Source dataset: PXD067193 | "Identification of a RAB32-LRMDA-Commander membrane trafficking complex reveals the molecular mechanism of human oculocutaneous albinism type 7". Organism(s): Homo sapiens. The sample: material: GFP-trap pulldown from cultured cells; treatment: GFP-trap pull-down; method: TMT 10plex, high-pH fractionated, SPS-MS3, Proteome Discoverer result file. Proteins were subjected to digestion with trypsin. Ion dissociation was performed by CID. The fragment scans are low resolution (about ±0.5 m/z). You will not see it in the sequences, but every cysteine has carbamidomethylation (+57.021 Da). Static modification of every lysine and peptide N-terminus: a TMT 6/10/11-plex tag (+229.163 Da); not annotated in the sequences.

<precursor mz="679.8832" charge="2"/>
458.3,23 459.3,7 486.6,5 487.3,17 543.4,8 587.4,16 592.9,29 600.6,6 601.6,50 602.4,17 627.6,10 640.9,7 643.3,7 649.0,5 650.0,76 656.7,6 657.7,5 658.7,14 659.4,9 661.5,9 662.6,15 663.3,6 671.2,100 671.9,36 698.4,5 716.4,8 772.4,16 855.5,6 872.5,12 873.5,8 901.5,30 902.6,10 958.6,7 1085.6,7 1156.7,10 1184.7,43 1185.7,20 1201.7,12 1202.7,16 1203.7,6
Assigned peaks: y4 at 458.3; y5 at 587.4; y6 at 716.4; y7 at 872.5; b2 at 487.3; b3 at 643.3; b4 at 772.4; b5 at 901.5; b7 at 1085.6; b7^2 at 543.4; b8 at 1184.7; b8^2 at 592.9; y6-H2O at 698.4; y7-NH3 at 855.5; a8 at 1156.7; precursor-H2O^2 at 671.2; precursor-NH3^2 at 671.9; y7 iso1 at 873.5; b5 iso1 at 902.6; b8 iso1 at 1185.7
Potential peptides: {"QEREEALVR": 0.99}
Modified residues: only the fixed ones | Chemical formula: C54[13C]4H100N17[15N]O19 | Theoretical neutral mass: 1357.7517 Da | Error: +0.1 ppm | Bonds covered: 6 of 8 | Organism: Homo sapiens